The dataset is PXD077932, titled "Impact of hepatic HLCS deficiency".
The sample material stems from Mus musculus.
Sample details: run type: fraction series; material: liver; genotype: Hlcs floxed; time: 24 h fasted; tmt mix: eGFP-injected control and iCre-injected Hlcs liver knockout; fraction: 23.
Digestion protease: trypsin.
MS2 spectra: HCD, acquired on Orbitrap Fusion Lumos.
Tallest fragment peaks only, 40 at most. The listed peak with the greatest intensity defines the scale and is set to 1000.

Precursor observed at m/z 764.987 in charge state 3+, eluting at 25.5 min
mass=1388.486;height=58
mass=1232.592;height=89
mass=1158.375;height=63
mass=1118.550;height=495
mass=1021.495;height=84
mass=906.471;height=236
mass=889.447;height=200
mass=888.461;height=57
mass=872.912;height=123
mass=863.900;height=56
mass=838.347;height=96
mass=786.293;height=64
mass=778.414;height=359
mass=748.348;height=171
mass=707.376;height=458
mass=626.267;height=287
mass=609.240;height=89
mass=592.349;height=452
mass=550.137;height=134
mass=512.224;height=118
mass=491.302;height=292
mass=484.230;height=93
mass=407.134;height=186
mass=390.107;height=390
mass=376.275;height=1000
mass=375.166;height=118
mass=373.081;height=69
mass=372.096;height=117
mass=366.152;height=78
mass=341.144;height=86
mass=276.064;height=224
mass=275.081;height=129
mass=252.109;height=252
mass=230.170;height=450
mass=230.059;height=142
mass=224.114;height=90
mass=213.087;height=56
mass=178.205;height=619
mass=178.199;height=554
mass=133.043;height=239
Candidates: {"C[Carbamidomethyl]DNC[Carbamidomethyl]PYNHNPDQADTDK[TMT6plex]": "high"}
Formula: C89[13C]4H138N27[15N]O36S2
Calculated mass: 2291.9374 Da
Matched intensity: 75%
Cleavages seen: 12 of 16
Protein's organism: Mus musculus
Neutral mass: 2291.939 Da
Residues whose order the peaks leave open: C1-D2, P5-H8
Fragment annotation: y1 = 376.275 | y8 = 1118.550 | y4 = 707.376 | y3 = 592.349 | tag ion = 230.170 | b3 = 390.107 | y5 = 778.414 | y2 = 491.302 | int PYNHN = 626.267 | int NH = 252.109 | a1 = 133.043 | y6 = 906.471 | b2 = 276.064 | y6-NH3 = 889.447 | b4 = 550.137 | int NC[Carbamidomethyl] = 275.081 | int PYN = 375.166 | int PYNH = 512.224 | b3-H2O = 372.096 | int NH-CO = 224.114 | y9 = 1232.592 | int PDQ = 341.144 | y7 = 1021.495 | int NHN = 366.152 | b3-NH3 = 373.081 | b9-NH3 = 1158.375 | y6-H2O = 888.461 | y13-NH3^2+ = 863.900 | int PD = 213.087